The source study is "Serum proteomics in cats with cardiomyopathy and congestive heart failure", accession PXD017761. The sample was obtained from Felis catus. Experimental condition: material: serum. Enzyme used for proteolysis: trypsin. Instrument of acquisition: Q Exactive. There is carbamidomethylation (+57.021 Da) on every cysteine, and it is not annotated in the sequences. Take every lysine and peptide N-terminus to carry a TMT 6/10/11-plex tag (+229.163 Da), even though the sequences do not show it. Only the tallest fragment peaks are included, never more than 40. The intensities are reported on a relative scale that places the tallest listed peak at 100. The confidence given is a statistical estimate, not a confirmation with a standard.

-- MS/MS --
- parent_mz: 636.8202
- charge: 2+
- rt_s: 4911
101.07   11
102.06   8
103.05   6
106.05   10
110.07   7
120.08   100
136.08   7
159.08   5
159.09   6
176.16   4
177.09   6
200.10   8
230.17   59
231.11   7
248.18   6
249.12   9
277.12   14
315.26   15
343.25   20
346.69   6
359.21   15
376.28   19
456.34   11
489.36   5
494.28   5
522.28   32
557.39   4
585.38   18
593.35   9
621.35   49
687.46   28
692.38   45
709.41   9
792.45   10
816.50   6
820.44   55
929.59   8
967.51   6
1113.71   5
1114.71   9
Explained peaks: 106.05 (y1 +S), 177.09 (y2 +A), 359.21 (b1 +E), 522.28 (b2 +Y), 621.35 (b3 +V), 692.38 (b4 +A), 820.44 (b5 +Q), 967.51 (b6 +F), 159.08 (y2-H2O), 494.28 (a2), 593.35 (a3), 792.45 (a5), 200.10 (AQ internal), 249.12 (FE-CO internal), 277.12 (FE internal), 101.07 (immonium Q), 102.06 (immonium E), 120.08 (immonium F), 136.08 (immonium Y), 230.17 (cleaved tag)
Likeliest peptide: EYVAQFEAS, 99%
Chemical formula: C55[13C]4H86N11[15N]O19
Monoisotopic mass: 1271.6237 Da
Intensity explained: 70%
Cleavages seen: 8 of 8
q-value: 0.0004
Termini: one end was not made by the enzyme